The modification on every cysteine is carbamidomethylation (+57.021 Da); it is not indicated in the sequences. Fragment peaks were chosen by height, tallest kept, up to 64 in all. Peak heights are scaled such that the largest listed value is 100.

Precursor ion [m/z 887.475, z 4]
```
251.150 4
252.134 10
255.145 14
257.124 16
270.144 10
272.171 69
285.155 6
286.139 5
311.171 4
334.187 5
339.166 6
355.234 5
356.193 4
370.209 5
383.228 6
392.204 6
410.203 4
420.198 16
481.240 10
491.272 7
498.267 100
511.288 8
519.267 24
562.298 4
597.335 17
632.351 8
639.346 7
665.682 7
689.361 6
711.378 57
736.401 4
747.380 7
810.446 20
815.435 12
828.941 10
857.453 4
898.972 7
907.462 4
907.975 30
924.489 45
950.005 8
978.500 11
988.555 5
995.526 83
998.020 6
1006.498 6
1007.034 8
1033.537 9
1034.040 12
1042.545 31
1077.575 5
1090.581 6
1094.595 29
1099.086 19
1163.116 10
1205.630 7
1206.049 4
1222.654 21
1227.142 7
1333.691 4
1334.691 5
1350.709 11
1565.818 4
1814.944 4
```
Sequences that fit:
1. ANPHVLDKLKVDYYGTPTAIQQVANVNVPEPR - 99%
Formula: C159H252N44O48
Calculated mass: 3545.8631 Da
Bonds covered: 20 of 31
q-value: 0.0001
Source protein: Ribosome-recycling factor (frr, C7GFX6)
Protein's organism: Roseburia intestinalis
Fragment assignments: PTA-H2O internal (252.134), a(3) (255.145), QQ internal (257.124), PTA internal (270.144), y(2) (272.171), VAN internal (285.155), NVP internal (311.171), PHV internal (334.187), y(6)++ (356.193), IQQ internal (370.209), PTAI internal (383.228), a(4) (392.204), b(4) (420.198), y(4)-NH3 (481.240), a(5) (491.272), y(4) (498.267), PTAIQ internal (511.288), b(5) (519.267), PHVLD internal (562.298), y(5) (597.335), b(6) (632.351), PTAIQQ internal (639.346), y(6) (711.378), b(7) (747.380), y(7) (810.446), b(14)++ (828.941), b(15)++ (857.453), b(16)-H2O++ (898.972), y(8)-NH3 (907.462), b(16)++ (907.975), y(8) (924.489), y(9)-NH3 (978.500), b(9) (988.555), y(9) (995.526), b(18)-H2O++ (998.020), b(18)++ (1007.034), b(19)-H2O++ (1033.537), b(19)-NH3++ (1034.040), b(19)++ (1042.545), y(10)-NH3 (1077.575), b(20)-NH3++ (1090.581), y(10) (1094.595), b(20)++ (1099.086), b(21)++ (1163.116), y(11)-NH3 (1205.630), y(11) (1222.654), b(22)++ (1227.142), y(12)-NH3 (1333.691), y(12)-NH3 isotope (1334.691), y(12) (1350.709), b(16) (1814.944)

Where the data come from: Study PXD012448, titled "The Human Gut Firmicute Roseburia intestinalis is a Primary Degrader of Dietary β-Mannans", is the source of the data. The sample was obtained from Roseburia intestinalis L1-82. Sample conditions: strain: L1-82; genome: PRJNA30005; medium: YCFA with 0.5% glucose; time: mid-exponential phase. Proteins were proteolysed with trypsin. Mass spectrometer: Q Exactive. Fragmentation method: HCD.